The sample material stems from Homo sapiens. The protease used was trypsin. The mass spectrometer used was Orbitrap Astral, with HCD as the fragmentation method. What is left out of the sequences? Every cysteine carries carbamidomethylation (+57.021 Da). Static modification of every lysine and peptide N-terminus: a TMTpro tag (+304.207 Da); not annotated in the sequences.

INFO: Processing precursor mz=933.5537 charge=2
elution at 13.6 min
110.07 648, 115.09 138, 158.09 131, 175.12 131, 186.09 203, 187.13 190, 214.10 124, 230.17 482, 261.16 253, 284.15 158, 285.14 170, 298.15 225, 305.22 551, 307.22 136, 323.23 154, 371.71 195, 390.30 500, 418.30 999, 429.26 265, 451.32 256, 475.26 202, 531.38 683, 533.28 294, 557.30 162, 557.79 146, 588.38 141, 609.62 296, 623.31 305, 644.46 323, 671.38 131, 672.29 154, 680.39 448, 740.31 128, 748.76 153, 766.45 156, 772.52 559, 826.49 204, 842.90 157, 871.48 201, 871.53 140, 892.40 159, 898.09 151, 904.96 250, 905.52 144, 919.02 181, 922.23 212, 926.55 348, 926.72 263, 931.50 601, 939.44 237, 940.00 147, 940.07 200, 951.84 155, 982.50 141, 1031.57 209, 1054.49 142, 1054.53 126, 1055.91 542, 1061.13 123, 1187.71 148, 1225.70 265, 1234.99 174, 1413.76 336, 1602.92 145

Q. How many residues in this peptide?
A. It contains 10 residues.

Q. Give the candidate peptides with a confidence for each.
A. LIIQIWDNDK, probability 0.98

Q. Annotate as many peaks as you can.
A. 305.22 cleaved tag, 390.30 a1, 418.30 b1, 451.32 y1, 531.38 b2, 644.46 b3, 680.39 y3, 772.52 b4

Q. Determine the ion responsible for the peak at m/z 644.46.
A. Identity of m/z 644.46: b3 - the first 3 residues (LII), charge 1+.

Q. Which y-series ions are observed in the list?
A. y1 and y3.

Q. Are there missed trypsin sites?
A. No missed sites.

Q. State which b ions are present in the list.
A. b1, b2, b3 and b4.